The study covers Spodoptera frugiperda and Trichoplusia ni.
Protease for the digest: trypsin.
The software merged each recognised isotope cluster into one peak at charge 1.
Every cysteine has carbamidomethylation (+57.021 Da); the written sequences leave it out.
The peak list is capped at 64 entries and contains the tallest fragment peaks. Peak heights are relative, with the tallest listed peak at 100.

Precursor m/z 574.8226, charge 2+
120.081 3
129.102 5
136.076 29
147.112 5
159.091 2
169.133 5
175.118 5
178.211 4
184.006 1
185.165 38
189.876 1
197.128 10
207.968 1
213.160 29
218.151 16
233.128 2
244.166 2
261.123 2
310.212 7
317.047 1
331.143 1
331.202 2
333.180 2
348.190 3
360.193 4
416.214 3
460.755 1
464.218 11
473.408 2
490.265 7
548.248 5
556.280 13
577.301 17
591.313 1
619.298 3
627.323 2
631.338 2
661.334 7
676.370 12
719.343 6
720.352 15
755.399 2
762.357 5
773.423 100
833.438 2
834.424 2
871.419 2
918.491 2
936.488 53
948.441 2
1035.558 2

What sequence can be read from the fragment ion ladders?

The precursor has m/z 574.8226 and charge 2+, which gives a neutral mass of 1147.631 Da.

Take water plus a proton (19.018) as the start and read the y series from the C-terminus:
y1 147.112: +128.094 = K
y2 218.151: +71.039 = A
y3 333.180: +115.029 = D
y4 464.218: +131.038 = M
y5 577.301: +113.083 = L/I
y6 676.370: +99.069 = V
y7 773.423: +97.053 = P
y8 936.488: +163.065 = Y
y9 1035.558: +99.070 = V
Beyond the last y ion, up to the whole peptide (MH+): 113.08 = L/I

The spectrum is assigned to LVYPVIMDAK, calculated mass 1147.631 Da. Caveat: nothing in these steps tells L from I.

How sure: 0.99
Peak identities:
y1-H2O: 129.102
imm(Y): 136.076
y1: 147.112
int PV-CO: 169.133
a2: 185.165
int PV: 197.128
b2: 213.160
y2: 218.151
int YP-CO: 233.128
int YP: 261.123
int PVI: 310.212
y3: 333.180
int VYP: 360.193
y4: 464.218
int PVIMD: 556.280
y5: 577.301
y6: 676.370
y7: 773.423
y8: 936.488
y9: 1035.558